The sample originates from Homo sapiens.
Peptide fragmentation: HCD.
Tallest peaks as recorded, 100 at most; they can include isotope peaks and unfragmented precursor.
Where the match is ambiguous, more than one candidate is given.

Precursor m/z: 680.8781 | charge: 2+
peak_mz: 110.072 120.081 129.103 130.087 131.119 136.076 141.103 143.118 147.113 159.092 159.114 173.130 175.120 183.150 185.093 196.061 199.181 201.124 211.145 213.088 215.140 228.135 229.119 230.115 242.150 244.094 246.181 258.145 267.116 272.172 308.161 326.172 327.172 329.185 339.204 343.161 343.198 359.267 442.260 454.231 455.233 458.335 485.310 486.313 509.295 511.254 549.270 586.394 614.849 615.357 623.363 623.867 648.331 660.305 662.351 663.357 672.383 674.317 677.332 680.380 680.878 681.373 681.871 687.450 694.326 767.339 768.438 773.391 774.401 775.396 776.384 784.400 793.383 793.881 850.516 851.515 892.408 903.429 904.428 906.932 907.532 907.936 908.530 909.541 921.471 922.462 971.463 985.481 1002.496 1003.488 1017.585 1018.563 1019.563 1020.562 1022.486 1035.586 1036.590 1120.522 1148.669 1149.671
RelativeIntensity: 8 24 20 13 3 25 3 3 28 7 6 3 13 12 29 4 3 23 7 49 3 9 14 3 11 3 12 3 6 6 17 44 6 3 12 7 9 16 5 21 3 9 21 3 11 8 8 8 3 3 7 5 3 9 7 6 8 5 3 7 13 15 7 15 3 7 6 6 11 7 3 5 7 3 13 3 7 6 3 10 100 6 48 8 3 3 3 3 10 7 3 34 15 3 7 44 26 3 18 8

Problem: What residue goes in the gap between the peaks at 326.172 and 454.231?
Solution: Between the peaks lies a gap of 128.059, matching glutamine (Q), for which the residue mass is 128.059.

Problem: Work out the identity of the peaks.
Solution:
y1: 147.113
y2: 246.181
y3: 359.267
y4: 458.335
y5: 586.394
y6: 687.450
y7: 850.516
y8: 907.532
y9: 1035.586
y10: 1148.669
y11++: 623.363
b2: 213.088
b3: 326.172
b4: 454.231
b5: 511.254
b6: 674.317
b8: 903.429
b9: 1002.496
y1-H2O: 129.103
y1-NH3: 130.087
y9-H2O: 1017.585
y9-NH3: 1018.563
y9-H2O++: 509.295
y11-NH3++: 614.849
b3-H2O: 308.161
a2: 185.093
p++: 680.878
int. PL-CO: 183.150
int. PL: 211.145
int. QV: 228.135
int. TQ: 230.115
int. LQ: 242.150
int. TQV: 329.185
int. PLQ: 339.204
imm Y: 136.076
b3 isotope: 327.172
b4 isotope: 455.233
y11++ isotope: 623.867
y7 isotope: 851.515
b8 isotope: 904.428
y8 isotope: 908.530
y8 2nd isotope: 909.541
y9-NH3 isotope: 1019.563
y9-NH3 2nd isotope: 1020.562
y9 isotope: 1036.590
y10 isotope: 1149.671

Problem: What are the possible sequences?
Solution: DPLQGYTQVLVK (0.99)

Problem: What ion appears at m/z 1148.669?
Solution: Ion: y10. m/z: 1148.669. Corresponds to the last 10 residues (LQGYTQVLVK), charge 1+.

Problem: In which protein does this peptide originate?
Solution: V-set and immunoglobulin domain-containing protein 4 (VSIG4, Q9Y279), residues 44 to 55.